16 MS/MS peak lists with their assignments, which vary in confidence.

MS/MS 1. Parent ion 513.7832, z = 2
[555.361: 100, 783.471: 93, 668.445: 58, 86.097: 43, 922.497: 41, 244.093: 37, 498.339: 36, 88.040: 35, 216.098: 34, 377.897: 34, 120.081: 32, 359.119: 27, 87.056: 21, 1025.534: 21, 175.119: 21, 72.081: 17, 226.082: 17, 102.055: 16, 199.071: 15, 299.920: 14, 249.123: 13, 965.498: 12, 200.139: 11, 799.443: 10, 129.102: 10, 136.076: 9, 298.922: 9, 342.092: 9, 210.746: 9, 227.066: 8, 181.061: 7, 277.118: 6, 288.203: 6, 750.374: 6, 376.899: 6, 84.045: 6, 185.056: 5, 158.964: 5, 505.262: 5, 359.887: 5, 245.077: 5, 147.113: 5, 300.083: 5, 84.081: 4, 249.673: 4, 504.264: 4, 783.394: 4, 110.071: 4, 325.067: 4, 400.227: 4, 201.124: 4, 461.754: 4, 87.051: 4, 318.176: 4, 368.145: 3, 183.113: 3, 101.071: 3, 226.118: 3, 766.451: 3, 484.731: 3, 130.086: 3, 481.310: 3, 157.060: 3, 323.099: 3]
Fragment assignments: y1 = 175.119; y2 = 288.203; y4 = 498.339; y4^2 = 249.673; y5 = 555.361; y6 = 668.445; y7 = 783.471; b2 = 244.093; b3 = 359.119; y4-NH3 = 481.310; y7-NH3 = 766.451; b2-H2O = 226.082; b2-NH3 = 227.066; b3-NH3 = 342.092; a1 = 87.056; a2 = 216.098; int(ED) = 245.077; Imm-E-H2O = 84.045; Imm-L/I = 86.097; Imm-D = 88.040; Imm-E = 102.055
Assignment: NEDLGPLLR
Posterior probability: 0.99
Modifications: none | Bond coverage: 6 of 8

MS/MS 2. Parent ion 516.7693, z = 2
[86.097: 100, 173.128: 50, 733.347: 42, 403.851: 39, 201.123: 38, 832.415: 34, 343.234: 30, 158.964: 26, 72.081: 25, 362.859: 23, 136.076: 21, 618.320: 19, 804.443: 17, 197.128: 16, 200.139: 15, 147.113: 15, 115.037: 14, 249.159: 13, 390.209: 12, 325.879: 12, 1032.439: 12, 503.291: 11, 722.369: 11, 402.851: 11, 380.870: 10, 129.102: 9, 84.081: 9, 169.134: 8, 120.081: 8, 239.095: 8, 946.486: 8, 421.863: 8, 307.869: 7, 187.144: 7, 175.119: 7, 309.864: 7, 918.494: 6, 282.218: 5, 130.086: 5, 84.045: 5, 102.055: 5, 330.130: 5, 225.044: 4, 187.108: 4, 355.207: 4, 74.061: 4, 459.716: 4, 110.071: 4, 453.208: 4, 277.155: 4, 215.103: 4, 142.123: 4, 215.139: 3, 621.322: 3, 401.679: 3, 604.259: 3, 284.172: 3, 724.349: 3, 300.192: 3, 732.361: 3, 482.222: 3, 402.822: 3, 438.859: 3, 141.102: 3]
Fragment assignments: y1 = 175.119; y4 = 390.209; y5 = 503.291; y6 = 618.320; y7 = 733.347; y8 = 832.415; b2 = 201.123; b3 = 300.192; a2 = 173.128; int(VD-CO) = 187.108; int(VD) = 215.103; int(VDD) = 330.130; Imm-V = 72.081; Imm-L/I = 86.097
Assignment: SLVDDISAGR
Posterior probability: 0.99
Modifications: none | Bond coverage: 6 of 9

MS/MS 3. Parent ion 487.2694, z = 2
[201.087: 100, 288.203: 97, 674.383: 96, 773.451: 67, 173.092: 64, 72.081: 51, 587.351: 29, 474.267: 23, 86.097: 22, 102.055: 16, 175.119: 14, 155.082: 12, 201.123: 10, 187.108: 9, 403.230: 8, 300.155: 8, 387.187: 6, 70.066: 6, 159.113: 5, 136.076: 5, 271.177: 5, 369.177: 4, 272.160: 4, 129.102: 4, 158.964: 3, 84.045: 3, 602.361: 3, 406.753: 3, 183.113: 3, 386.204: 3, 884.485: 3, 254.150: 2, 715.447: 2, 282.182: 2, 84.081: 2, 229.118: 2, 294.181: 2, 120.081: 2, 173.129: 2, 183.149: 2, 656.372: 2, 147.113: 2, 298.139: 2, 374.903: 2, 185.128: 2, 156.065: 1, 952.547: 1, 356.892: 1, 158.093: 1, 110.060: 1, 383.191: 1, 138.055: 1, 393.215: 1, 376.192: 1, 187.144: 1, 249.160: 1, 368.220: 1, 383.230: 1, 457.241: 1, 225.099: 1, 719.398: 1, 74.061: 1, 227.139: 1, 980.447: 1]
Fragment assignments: y1 = 175.119; y2 = 288.203; y3 = 403.230; y4 = 474.267; y5 = 587.351; y5^2 = 294.181; y6 = 674.383; y7 = 773.451; b2 = 201.087; b3 = 300.155; b4 = 387.187; y1-NH3 = 158.093; y2-NH3 = 271.177; y3-NH3 = 386.204; y4-NH3 = 457.241; y6-H2O = 656.372; y8-H2O = 884.485; b4-H2O = 369.177; a2 = 173.092; a3 = 272.160; int(VS-CO) = 159.113; int(SL-CO) = 173.129; int(SL-H2O) = 183.113; int(LA) = 185.128; int(VS) = 187.108; int(SL) = 201.123; int(EV) = 229.118; Imm-V = 72.081; Imm-E-H2O = 84.045; Imm-L/I = 86.097; Imm-E = 102.055
Assignment: AEVSLADIR
Posterior probability: 0.99
Modifications: none | Bond coverage: 7 of 8

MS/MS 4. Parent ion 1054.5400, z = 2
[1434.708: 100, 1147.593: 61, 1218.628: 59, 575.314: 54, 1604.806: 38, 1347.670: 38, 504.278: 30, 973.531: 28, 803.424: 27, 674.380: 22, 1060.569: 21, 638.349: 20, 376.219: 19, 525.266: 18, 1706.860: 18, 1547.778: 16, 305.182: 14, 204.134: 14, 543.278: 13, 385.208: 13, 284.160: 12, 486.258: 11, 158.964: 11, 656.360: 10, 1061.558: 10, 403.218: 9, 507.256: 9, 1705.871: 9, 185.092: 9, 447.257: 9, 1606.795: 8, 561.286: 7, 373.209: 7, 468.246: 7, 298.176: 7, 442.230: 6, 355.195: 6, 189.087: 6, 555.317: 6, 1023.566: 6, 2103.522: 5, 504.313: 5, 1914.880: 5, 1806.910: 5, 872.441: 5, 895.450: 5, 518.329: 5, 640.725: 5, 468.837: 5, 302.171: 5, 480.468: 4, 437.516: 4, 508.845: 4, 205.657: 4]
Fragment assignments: y2 = 204.134; y3 = 305.182; y4 = 376.219; y5 = 447.257; y6 = 504.278; y7 = 575.314; y9 = 803.424; y11 = 973.531; y12 = 1060.569; y13 = 1147.593; y14 = 1218.628; y15 = 1347.670; y17 = 1547.778; y19 = 1705.871; y20 = 1806.910; b2 = 189.087; b3 = 302.171; b4 = 403.218; b6 = 561.286; b7 = 674.380; b15 = 1434.708; b17 = 1604.806; y20-NH3^2 = 895.450; b3-H2O = 284.160; b4-H2O = 385.208; b5-H2O = 486.258; b6-H2O = 543.278; b7-H2O = 656.360; b9-H2O = 872.441; int(ITTG) = 373.209
Assignment: STITTGLSEASSGIEVAGAATGK
Posterior probability: 0.99
Modifications: none | Bond coverage: 18 of 22

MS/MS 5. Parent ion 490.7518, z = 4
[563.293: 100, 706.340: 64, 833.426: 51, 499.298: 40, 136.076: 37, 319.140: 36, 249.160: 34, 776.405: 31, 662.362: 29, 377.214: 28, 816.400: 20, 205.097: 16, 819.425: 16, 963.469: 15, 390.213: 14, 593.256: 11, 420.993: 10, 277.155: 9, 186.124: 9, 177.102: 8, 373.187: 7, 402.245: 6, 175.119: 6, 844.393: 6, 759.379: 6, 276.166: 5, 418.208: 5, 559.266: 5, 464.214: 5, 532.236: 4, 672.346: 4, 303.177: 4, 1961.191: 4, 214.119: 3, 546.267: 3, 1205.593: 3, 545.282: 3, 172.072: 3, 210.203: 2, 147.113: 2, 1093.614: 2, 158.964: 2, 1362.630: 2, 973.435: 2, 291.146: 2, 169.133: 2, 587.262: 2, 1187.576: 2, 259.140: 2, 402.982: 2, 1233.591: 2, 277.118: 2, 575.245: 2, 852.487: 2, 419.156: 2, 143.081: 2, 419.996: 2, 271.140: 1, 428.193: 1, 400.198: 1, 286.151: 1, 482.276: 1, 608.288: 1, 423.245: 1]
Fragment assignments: y1 = 175.119; y2 = 303.177; y3 = 402.245; y4 = 499.298; b2 = 143.081; b9 = 973.435; b11 = 1233.591; b12 = 1362.630; y2-NH3 = 286.151; y4-NH3 = 482.276; b11-H2O^2 = 608.288; a11 = 1205.593; Imm-Y = 136.076
Assignment: AAGEHTKYDLFEVPVQR
Posterior probability: 0.90
Modifications: none | Bond coverage: 8 of 16

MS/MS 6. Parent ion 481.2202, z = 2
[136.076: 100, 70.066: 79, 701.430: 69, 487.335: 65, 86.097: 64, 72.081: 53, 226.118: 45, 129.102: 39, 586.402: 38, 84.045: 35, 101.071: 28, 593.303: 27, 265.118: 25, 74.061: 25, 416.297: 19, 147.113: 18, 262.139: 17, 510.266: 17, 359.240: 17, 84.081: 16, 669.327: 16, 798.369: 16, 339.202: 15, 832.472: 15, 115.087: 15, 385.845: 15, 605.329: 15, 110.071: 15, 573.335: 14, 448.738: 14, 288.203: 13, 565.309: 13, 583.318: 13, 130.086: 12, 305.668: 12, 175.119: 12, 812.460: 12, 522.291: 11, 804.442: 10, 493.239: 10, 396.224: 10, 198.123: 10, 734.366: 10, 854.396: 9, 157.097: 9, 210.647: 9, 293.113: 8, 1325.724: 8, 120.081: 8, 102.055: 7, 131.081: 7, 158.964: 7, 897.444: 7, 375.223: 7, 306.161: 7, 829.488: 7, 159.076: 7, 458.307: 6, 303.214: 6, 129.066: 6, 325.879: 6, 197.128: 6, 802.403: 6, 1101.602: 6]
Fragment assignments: y1 = 147.113; y2 = 262.139; y3 = 375.223; y4 = 522.291; y5 = 669.327; y6 = 798.369; b2 = 293.113; y1-H2O = 129.102; y1-NH3 = 130.086; y5-CH4SO = 605.329; y6-CH4SO = 734.366; a2 = 265.118; Imm-E-H2O = 84.045; Imm-K-NH3 = 84.081; Imm-L/I = 86.097; Imm-E = 102.055; Imm-F = 120.081; Imm-Y = 136.076
Assignment: YEM[+15.9949]FLDK
Posterior probability: 0.99
Modifications: oxidation on M3 | Bond coverage: 6 of 6

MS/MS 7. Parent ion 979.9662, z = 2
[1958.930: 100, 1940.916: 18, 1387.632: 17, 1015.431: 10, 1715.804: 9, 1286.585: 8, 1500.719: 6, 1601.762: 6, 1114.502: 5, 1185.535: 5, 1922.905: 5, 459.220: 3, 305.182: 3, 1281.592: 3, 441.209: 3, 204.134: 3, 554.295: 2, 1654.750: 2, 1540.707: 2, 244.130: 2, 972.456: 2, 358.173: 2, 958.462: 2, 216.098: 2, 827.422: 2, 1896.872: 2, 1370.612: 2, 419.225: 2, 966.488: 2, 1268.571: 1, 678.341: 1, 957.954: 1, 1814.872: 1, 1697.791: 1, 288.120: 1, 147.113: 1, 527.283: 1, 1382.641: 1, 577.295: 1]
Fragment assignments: no ion series assigned
Assignment: not identified

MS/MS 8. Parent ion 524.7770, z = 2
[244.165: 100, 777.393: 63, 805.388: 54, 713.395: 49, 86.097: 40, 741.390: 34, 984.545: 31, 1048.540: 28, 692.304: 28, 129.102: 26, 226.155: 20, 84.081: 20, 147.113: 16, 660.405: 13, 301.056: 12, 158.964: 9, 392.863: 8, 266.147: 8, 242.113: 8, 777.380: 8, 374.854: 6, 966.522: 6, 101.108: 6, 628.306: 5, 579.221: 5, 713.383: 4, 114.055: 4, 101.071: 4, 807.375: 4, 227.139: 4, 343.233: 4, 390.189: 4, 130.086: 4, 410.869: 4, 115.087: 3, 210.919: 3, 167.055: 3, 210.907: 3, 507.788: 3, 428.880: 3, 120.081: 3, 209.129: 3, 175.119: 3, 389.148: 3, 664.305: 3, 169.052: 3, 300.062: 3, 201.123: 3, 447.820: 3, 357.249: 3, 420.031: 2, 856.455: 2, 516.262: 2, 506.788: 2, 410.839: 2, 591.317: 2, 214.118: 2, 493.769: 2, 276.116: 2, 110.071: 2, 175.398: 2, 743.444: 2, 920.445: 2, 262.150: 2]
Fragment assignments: no ion series assigned
Assignment: no peptide assigned

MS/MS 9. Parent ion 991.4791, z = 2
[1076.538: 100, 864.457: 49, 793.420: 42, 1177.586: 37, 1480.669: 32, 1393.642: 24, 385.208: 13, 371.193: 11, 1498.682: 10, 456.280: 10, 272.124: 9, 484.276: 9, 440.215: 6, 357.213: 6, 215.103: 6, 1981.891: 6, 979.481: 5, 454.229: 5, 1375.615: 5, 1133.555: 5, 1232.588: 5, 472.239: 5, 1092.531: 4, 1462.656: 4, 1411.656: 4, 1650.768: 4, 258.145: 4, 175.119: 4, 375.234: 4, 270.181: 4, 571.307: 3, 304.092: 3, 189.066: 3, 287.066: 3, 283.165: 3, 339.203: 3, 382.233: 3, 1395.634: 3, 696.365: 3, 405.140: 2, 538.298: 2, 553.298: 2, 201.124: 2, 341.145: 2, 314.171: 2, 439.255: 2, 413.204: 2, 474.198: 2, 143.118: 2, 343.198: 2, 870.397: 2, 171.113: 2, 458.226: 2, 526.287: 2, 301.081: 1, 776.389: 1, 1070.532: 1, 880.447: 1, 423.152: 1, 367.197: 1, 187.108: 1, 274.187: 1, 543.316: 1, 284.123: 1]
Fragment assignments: no ion series assigned
Assignment: no confident match

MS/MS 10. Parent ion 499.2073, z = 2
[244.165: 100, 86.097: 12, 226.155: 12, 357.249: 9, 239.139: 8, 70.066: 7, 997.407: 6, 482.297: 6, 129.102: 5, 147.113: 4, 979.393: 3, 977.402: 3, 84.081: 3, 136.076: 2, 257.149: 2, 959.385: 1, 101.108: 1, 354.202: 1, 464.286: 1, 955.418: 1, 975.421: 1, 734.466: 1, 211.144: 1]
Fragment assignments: no ion series assigned
Assignment: unassigned

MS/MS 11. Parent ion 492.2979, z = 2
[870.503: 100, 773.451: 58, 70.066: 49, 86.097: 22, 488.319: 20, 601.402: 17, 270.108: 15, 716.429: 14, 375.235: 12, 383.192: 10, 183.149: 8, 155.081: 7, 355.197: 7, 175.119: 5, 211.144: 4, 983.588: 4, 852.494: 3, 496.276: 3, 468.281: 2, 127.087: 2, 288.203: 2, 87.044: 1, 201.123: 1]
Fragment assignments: y7 = 716.429; y8 = 773.451; y9 = 870.503; b2 = 211.144; y9-H2O = 852.494; a2 = 183.149; precursor = 983.588; int(PG-CO) = 127.087; int(PG) = 155.081; Imm-P = 70.066; Imm-L/I = 86.097
Assignment: IPGAKVVDGK
Posterior probability: 0.60

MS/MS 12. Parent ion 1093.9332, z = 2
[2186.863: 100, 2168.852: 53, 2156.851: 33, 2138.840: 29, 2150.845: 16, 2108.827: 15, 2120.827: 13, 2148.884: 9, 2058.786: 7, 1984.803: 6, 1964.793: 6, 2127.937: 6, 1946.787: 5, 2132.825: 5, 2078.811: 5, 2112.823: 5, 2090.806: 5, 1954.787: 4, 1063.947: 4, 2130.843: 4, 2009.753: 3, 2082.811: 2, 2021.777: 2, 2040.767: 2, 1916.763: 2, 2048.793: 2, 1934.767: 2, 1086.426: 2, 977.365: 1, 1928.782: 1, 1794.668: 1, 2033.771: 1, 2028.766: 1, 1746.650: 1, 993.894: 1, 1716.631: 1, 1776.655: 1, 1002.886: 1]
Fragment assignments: no ion series assigned
Assignment: unidentified

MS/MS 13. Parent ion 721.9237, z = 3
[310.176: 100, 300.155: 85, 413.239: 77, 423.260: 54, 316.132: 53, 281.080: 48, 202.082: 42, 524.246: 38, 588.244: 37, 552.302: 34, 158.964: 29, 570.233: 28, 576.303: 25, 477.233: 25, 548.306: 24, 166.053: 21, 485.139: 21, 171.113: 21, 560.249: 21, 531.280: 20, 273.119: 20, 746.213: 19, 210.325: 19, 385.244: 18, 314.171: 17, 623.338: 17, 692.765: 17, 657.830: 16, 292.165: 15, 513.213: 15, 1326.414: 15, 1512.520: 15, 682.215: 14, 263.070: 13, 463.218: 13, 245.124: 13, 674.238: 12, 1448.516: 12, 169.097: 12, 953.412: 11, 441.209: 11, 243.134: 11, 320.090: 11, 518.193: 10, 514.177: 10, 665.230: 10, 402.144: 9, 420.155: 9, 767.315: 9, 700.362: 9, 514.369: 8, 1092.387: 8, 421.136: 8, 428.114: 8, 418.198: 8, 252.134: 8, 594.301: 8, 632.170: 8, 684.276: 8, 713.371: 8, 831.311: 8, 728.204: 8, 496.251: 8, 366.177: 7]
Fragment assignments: no ion series assigned
Assignment: unknown

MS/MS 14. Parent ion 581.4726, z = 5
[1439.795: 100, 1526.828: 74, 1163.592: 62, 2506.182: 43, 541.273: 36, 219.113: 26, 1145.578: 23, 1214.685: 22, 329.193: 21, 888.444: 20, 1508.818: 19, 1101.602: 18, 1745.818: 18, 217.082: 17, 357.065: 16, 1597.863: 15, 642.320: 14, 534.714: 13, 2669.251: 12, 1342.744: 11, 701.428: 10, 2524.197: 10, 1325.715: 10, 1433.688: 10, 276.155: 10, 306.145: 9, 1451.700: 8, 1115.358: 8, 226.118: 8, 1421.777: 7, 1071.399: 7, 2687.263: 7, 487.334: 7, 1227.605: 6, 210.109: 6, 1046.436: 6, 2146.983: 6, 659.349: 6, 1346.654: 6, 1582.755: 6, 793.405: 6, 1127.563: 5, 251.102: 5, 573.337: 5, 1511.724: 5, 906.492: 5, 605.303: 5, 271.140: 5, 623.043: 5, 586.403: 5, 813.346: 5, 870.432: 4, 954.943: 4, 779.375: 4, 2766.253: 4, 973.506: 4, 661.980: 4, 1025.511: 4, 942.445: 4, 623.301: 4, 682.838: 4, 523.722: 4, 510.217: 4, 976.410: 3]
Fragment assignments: y3 = 329.193; y5 = 541.273; y5^2 = 271.140; y6 = 642.320; y7 = 779.375; y8 = 942.445; y11 = 1227.605; y12^2 = 682.838; y13 = 1451.700; y22 = 2524.197; y23 = 2687.263; b2 = 217.082; y11-H2O^2 = 605.303; y12-H2O = 1346.654; y13-H2O = 1433.688; y22-H2O = 2506.182; y23-H2O = 2669.251
Assignment: TDYPNRDDTNFLSHTLAYHTPDGPR
Posterior probability: 0.90
Modifications: none | Bond coverage: 10 of 24

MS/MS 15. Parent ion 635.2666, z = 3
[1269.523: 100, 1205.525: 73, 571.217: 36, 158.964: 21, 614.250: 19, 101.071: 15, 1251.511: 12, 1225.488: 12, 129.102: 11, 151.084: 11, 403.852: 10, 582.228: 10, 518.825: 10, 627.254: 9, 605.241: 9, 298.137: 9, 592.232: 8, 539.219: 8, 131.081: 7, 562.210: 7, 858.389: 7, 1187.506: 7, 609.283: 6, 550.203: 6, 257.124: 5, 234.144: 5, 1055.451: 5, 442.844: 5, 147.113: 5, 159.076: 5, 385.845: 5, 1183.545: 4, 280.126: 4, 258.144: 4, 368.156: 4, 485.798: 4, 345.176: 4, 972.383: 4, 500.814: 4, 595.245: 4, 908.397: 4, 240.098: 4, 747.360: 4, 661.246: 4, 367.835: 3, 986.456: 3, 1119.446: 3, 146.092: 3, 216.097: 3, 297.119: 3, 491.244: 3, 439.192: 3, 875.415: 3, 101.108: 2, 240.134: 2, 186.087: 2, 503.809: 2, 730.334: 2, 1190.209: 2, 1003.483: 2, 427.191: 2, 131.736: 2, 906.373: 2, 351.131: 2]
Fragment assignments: no ion series assigned
Assignment: none found

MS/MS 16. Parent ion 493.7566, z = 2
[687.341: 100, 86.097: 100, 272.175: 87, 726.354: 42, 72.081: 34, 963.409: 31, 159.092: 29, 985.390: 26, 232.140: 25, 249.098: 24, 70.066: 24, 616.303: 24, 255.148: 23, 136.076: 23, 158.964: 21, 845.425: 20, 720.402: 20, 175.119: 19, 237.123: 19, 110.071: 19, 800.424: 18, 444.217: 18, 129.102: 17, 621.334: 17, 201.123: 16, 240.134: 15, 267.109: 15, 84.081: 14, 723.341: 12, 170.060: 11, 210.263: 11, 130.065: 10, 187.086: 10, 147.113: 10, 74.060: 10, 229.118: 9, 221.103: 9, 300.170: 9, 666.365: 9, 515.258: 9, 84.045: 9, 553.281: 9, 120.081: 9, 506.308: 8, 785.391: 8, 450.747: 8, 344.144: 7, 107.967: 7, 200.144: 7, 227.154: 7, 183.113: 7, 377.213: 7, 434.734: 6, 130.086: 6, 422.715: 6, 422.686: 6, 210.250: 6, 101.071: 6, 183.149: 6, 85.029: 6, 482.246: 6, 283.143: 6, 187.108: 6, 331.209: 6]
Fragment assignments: y1 = 175.119; y4 = 506.308; y5 = 621.334; y6 = 720.402; b2 = 267.109; b2-H2O = 249.098; b6-H2O = 723.341; Imm-V = 72.081; Imm-E-H2O = 84.045; Imm-L/I = 86.097; Imm-H = 110.071; Imm-F = 120.081
Assignment: EHVDLFAR
Posterior probability: 0.75

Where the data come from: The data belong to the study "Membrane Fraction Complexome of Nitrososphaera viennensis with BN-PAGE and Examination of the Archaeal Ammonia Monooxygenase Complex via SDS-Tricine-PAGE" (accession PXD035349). The sample comes from Nitrososphaera viennensis EN76. Proteins were proteolysed with trypsin. Analysis was carried out on Q Exactive HF. The peak lists were processed by MaxQuant, which moves fragments of known charge to their 1+ m/z.